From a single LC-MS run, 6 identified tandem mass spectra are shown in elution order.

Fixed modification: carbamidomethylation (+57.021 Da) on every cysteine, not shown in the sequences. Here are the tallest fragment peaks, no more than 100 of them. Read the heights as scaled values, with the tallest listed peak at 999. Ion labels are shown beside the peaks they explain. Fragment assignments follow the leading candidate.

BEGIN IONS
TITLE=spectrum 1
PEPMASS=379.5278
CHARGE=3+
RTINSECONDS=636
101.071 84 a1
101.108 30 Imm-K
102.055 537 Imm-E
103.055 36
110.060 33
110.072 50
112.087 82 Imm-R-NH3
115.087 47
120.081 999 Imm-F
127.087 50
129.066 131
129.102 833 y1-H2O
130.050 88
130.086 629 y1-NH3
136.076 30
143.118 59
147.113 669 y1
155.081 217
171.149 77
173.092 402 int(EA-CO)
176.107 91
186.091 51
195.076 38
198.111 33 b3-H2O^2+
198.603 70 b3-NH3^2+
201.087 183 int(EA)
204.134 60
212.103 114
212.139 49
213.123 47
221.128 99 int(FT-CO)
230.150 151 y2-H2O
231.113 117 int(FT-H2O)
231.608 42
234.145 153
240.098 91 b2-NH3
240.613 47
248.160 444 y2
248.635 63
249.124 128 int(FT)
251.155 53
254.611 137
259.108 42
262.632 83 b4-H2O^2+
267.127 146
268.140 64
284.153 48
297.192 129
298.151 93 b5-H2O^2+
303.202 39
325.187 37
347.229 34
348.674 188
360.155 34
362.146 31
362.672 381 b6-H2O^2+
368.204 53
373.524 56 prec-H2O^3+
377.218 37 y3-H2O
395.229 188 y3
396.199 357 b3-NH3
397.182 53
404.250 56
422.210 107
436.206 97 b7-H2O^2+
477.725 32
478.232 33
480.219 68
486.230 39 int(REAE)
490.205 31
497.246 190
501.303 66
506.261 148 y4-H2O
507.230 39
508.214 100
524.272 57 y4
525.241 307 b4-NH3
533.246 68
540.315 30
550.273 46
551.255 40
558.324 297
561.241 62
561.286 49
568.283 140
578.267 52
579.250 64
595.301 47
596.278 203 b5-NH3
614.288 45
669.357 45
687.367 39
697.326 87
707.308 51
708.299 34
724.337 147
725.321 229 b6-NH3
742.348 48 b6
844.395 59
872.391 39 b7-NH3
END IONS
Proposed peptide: QQREAEFTK
Chance of being right: 0.99
PTMs: none; Backbone bonds with an ion: 4 of 8; Precursor neutral mass: 1135.562 Da

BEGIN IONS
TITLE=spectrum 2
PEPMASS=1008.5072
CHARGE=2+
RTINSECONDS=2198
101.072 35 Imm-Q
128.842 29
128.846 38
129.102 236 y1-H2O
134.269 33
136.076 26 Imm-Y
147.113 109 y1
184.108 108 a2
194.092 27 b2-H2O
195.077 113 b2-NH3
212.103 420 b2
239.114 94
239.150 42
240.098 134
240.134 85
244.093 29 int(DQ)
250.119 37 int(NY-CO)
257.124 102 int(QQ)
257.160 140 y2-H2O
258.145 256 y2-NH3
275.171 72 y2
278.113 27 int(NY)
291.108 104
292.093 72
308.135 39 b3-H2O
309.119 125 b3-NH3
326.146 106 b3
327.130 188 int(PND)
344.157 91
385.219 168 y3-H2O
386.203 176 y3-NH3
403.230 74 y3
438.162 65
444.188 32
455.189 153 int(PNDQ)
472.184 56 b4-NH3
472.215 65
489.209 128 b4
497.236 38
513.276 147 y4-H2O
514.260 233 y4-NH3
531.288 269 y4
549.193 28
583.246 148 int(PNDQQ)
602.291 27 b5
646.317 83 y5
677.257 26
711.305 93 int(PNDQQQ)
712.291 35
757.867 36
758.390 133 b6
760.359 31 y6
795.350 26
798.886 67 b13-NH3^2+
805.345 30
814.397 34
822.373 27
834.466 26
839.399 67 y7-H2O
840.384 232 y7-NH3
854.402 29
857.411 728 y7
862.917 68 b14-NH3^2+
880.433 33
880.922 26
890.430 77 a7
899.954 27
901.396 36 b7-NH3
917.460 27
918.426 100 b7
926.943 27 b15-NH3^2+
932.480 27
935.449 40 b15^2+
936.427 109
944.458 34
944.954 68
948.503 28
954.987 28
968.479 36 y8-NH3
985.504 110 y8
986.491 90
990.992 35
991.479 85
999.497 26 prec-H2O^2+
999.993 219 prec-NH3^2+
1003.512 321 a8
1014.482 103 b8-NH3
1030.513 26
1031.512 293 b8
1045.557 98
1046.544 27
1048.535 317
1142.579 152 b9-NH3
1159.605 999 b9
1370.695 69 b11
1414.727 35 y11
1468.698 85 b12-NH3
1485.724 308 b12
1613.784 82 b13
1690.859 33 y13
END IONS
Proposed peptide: NPNYIRCIKPNDQQQK
Chance of being right: 0.99
PTMs: only the fixed ones; Backbone bonds with an ion: 14 of 15; Precursor neutral mass: 2015.000 Da

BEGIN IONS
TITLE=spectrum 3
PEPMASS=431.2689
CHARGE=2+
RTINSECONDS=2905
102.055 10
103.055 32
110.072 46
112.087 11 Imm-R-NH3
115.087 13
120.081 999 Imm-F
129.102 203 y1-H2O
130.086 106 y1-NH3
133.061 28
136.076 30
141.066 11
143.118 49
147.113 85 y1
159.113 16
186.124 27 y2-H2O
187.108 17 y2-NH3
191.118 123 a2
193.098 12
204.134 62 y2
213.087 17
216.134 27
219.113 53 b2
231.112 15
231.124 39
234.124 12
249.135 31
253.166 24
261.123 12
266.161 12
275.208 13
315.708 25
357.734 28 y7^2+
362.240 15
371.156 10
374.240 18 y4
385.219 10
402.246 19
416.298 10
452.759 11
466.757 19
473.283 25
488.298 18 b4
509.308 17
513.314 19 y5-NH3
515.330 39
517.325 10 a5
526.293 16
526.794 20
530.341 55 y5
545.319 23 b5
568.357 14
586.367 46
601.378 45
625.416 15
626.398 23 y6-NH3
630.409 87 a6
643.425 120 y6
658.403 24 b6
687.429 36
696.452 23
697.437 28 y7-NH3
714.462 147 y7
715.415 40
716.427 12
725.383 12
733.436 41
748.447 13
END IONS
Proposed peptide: FALRGLGK
Chance of being right: 0.99
PTMs: none; Backbone bonds with an ion: 7 of 7; Precursor neutral mass: 860.523 Da

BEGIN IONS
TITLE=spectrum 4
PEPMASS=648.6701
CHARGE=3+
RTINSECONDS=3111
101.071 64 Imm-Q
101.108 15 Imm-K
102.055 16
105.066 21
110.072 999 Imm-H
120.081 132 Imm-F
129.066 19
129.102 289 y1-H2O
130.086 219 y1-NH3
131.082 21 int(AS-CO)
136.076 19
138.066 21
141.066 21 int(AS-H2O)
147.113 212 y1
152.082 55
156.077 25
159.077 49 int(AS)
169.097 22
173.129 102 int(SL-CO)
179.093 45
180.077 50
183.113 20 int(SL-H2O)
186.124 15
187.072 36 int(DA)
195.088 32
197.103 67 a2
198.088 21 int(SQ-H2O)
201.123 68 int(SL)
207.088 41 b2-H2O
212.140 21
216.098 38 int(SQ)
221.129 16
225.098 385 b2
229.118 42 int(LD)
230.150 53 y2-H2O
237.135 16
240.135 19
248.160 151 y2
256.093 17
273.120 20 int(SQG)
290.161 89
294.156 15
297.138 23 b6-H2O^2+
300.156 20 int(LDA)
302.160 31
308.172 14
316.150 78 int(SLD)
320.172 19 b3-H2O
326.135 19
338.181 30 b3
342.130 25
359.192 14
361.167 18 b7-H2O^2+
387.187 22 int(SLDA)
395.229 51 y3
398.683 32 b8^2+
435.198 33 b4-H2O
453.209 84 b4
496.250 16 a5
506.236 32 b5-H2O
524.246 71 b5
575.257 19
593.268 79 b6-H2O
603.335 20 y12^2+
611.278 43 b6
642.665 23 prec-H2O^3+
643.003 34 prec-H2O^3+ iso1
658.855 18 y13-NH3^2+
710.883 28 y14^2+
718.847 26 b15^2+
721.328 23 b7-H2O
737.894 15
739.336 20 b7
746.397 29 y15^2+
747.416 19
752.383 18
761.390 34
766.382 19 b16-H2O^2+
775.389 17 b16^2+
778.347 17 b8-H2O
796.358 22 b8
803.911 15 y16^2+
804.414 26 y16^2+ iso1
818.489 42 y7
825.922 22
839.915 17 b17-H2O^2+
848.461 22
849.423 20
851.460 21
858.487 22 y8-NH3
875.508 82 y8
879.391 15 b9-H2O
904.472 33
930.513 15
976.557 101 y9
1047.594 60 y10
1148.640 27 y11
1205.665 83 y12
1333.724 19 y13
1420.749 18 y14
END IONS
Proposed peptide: HSLDASQGTATGPRGIFTK
Chance of being right: 0.99
PTMs: none; Backbone bonds with an ion: 15 of 18; Precursor neutral mass: 1942.988 Da

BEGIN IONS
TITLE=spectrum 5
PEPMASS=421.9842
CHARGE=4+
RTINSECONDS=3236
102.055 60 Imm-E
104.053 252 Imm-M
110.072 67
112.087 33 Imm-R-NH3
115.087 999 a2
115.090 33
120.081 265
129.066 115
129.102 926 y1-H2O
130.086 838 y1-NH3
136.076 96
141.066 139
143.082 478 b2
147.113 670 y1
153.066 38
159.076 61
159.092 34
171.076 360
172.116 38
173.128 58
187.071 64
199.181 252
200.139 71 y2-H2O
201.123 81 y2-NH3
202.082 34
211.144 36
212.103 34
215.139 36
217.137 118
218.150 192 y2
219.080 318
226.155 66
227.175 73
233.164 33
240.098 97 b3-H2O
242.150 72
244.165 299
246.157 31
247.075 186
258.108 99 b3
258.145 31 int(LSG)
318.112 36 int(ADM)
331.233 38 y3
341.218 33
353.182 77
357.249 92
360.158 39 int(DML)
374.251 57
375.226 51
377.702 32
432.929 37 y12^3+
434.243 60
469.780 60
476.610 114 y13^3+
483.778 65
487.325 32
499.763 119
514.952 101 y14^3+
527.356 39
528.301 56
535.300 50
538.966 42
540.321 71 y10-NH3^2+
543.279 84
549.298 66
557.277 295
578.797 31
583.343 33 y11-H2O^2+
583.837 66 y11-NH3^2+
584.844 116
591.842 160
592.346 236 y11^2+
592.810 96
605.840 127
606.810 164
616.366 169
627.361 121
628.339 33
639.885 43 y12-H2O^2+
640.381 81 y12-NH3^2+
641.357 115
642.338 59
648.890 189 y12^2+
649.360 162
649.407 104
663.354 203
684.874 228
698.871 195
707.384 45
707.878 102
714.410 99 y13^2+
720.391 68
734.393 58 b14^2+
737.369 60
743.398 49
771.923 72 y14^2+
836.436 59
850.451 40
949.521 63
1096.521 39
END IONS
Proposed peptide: AADMLSGPRRAEVLAK
Chance of being right: 0.90
PTMs: none; Backbone bonds with an ion: 7 of 15; Precursor neutral mass: 1683.908 Da

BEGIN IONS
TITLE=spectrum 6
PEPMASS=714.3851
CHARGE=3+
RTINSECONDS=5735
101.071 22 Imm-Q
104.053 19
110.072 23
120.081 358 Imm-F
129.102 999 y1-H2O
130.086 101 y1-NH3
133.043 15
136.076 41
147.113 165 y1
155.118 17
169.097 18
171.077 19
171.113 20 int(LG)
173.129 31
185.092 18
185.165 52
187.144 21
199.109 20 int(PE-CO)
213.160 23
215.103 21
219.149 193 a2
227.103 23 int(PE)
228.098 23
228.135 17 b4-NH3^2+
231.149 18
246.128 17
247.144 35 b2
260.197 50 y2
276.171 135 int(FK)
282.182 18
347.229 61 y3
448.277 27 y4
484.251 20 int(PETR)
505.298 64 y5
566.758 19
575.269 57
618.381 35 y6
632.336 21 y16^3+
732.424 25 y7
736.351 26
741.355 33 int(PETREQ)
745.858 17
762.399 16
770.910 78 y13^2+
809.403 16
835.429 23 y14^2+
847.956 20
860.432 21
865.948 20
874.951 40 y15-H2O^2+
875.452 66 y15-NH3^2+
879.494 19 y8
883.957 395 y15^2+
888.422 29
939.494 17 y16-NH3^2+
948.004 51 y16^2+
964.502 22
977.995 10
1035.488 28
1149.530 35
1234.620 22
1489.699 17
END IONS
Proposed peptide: VFKPETREQFFNLGTSIK
Chance of being right: 0.99
PTMs: none; Backbone bonds with an ion: 12 of 17; Precursor neutral mass: 2140.133 Da

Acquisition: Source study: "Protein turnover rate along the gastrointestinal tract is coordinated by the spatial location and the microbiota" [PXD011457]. Organism(s): Mus musculus. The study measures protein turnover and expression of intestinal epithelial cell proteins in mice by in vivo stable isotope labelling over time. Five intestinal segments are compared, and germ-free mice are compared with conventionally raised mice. Sample details: fraction: SAX fraction pH 11. The proteins underwent trypsin digestion. Fragmentation technique: HCD.